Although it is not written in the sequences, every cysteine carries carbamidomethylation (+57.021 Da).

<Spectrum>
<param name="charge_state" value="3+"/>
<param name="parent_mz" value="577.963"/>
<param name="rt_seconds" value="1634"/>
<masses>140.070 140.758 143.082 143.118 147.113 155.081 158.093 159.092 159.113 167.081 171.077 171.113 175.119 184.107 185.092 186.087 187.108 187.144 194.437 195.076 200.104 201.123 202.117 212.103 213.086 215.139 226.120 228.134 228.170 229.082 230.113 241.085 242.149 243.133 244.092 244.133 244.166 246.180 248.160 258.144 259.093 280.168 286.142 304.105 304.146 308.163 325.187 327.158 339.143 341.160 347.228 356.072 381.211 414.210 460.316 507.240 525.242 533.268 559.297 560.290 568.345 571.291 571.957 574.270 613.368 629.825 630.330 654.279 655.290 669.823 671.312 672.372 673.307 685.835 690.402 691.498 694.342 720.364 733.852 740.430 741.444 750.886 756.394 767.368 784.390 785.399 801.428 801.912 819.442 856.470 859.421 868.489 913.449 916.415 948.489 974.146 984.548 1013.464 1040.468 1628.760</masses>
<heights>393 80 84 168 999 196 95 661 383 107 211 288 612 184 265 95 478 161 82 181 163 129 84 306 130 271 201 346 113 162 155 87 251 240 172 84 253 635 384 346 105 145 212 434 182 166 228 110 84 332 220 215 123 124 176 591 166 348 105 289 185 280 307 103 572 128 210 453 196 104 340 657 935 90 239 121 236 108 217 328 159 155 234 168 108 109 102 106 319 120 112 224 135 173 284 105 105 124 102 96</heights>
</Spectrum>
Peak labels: y1 +K at 147.113, y2 +T at 248.160, y3 +V at 347.228, y4 +I at 460.316, y6 +TE at 690.402, y7 +E at 819.442, y8 +E at 948.489, b3 +QER at 414.210, b5 +QE at 671.312, b6 +L at 784.390, y7-H2O at 801.428, b2-NH3 at 241.085, b4-NH3 at 525.242, b5-NH3 at 654.279, b6-NH3 at 767.368, a2 at 230.113, a6 at 756.394, prec-H2O+++ at 571.957, b6 isotope at 785.399
Rank 1: QERQELEETEIVTK
ID confidence: 0.99
Mods: none
Molecular formula: C72H122N20O29
Explained intensity: 21%
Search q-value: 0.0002
Measured neutral mass: 1730.867 Da

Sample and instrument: Species sampled: Bos taurus. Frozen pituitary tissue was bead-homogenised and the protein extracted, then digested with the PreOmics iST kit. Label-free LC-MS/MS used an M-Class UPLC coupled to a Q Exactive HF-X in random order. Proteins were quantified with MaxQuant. Experimental condition: material: anterior pituitary; time: 21 weeks of age. The peptides come from proteins digested with trypsin. Precursor fragmentation: HCD.